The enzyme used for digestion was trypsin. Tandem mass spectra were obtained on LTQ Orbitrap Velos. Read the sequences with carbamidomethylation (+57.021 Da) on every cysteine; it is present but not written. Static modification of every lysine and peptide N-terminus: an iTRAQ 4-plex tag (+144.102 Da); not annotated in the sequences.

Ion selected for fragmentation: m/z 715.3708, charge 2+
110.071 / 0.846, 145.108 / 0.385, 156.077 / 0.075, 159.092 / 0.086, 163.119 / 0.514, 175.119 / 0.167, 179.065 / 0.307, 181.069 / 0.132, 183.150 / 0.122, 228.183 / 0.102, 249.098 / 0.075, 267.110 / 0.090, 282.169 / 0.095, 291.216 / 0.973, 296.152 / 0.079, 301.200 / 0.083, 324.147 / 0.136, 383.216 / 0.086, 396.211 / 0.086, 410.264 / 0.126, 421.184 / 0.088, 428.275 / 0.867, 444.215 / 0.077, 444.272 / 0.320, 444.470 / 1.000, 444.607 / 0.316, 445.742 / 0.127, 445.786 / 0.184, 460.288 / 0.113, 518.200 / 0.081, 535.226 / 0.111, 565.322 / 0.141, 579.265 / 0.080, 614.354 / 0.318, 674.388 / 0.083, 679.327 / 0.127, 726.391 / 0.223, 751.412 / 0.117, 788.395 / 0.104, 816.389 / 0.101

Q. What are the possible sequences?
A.
1) HNGPEHWHK, probability 0.99

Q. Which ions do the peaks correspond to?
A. {"110.071": "Imm-H", "145.108": "whole tag", "159.092": "Imm-W", "282.169": "b1", "291.216": "y1", "396.211": "b2", "410.264": "y2-H2O", "421.184": "internal-GPEH", "428.275": "y2", "614.354": "y3", "679.327": "b5", "751.412": "y4", "788.395": "a6", "816.389": "b6"}

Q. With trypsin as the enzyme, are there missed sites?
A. No missed sites.